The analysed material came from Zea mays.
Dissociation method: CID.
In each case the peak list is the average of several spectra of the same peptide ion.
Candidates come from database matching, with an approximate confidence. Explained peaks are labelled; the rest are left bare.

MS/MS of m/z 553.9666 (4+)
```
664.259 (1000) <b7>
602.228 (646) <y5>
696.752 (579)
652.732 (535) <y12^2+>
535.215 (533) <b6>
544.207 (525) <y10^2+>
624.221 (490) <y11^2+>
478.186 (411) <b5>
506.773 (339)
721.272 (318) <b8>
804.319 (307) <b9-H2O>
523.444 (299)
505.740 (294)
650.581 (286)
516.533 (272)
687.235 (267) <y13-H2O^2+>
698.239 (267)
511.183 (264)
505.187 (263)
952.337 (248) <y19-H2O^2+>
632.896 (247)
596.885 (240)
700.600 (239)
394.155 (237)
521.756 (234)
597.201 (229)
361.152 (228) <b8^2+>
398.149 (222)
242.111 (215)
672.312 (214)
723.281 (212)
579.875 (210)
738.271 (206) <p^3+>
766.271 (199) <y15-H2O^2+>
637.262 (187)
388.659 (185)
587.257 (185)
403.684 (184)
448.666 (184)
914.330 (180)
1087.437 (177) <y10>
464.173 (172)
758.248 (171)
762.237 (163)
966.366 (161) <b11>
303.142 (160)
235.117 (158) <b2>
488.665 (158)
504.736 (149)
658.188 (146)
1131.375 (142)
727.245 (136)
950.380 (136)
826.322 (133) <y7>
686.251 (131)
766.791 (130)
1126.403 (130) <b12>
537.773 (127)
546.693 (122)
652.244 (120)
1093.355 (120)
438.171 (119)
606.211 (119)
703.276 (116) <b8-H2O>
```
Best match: PHGDAGEGTSGC[Carbamidomethyl]SSSSHDHGHH, 90%
Modifications: carbamidomethylation on C12 | Molecular formula: C85H121N33O36S | Calculated mass: 2211.8373 Da | Intensity explained: 43%